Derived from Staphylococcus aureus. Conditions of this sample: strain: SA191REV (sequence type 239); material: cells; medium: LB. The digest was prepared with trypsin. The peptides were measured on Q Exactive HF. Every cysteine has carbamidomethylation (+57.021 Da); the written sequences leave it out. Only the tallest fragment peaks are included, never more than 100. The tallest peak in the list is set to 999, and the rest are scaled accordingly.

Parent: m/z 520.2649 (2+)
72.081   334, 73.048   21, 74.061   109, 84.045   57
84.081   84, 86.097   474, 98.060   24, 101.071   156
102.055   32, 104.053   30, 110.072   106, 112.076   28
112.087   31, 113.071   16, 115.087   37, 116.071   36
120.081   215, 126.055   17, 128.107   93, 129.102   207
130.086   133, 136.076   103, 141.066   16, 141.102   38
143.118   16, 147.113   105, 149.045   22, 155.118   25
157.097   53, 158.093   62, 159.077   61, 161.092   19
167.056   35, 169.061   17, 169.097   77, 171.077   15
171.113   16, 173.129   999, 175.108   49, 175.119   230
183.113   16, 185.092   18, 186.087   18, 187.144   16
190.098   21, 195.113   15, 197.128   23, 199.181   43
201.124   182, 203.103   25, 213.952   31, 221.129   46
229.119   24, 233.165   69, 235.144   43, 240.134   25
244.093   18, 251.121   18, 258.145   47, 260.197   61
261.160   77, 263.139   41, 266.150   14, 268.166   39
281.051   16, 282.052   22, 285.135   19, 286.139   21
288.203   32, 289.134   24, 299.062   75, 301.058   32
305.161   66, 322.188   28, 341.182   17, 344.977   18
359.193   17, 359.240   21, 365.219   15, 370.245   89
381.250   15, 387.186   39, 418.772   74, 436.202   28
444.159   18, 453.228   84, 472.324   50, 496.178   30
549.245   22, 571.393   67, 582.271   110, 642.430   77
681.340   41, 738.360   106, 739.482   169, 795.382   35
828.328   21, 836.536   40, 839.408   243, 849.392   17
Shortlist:
1. TVTGVEMFR 99%
Modified residues: none | Calculated monoisotopic mass: 1038.5168 Da | Intensity explained: 51% | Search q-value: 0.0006 | Protein match: Elongation factor Tu (tuf, P64028) | Position in protein: 255-263 | Organism: Staphylococcus aureus | Specificity: one end was not made by the enzyme | Stretches of unproven order: T1-V2
Annotation: [(175.119, "y1"), (322.188, "y2"), (453.228, "y3"), (582.271, "y4"), (681.340, "y5"), (738.360, "y6"), (839.408, "y7"), (201.124, "b2"), (359.193, "b4"), (158.093, "y1-17"), (305.161, "y2-17"), (436.202, "y3-17"), (183.113, "b2-18"), (341.182, "b4-18"), (74.061, "a1"), (173.129, "a2"), (129.102, "int(GV-28)"), (141.066, "int(TG-18)"), (157.097, "int(GV)"), (159.077, "int(TG)"), (229.119, "int(VE)"), (240.134, "int(VTG-18)"), (258.145, "int(VTG)"), (286.139, "int(GVE)"), (387.186, "int(TGVE)"), (72.081, "Imm-V"), (84.045, "Imm-E-18"), (102.055, "Imm-E"), (104.053, "Imm-M"), (112.087, "Imm-R-17"), (120.081, "Imm-F")]